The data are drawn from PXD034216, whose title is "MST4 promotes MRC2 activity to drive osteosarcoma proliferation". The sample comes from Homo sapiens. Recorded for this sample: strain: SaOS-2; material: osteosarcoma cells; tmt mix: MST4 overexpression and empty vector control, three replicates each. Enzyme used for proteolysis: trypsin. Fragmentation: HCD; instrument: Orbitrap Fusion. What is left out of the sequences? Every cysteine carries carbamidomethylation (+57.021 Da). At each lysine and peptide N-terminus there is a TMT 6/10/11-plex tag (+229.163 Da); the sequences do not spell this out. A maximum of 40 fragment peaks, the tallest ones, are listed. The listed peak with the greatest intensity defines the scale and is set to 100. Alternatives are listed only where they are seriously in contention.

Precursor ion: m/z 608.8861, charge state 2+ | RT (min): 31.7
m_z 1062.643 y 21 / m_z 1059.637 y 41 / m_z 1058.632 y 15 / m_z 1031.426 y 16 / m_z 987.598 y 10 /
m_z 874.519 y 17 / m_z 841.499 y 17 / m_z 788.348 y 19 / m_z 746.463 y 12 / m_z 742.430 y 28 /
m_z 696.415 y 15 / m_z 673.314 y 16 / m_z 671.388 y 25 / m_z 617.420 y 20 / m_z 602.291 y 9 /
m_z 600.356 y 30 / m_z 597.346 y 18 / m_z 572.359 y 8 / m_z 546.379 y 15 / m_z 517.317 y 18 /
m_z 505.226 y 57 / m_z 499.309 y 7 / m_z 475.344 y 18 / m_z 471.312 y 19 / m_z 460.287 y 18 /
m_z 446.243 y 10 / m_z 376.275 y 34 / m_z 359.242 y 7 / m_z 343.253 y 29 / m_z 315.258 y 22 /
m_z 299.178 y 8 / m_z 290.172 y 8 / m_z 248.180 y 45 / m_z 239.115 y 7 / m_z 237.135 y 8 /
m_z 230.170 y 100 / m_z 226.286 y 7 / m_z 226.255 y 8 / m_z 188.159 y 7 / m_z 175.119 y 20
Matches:
* LQEAAVK, probability 0.99
Mods: only the fixed ones; Monoisotopic mass: 1215.7593 Da; Matched intensity: 49%; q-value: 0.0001; From protein: Little elongation complex subunit 1 (ICE1, Q9Y2F5); Location: 140-146; Taxon: Homo sapiens; Order not shown by the fragments: none
Peaks accounted for:
230.170: tag ion
376.275: y1
600.356: b3
343.253: b1
742.430: b5
671.388: b4
315.258: a1
617.420: y4
471.312: b2
475.344: y2
874.519: y6
841.499: b6
546.379: y3
746.463: y5
572.359: a3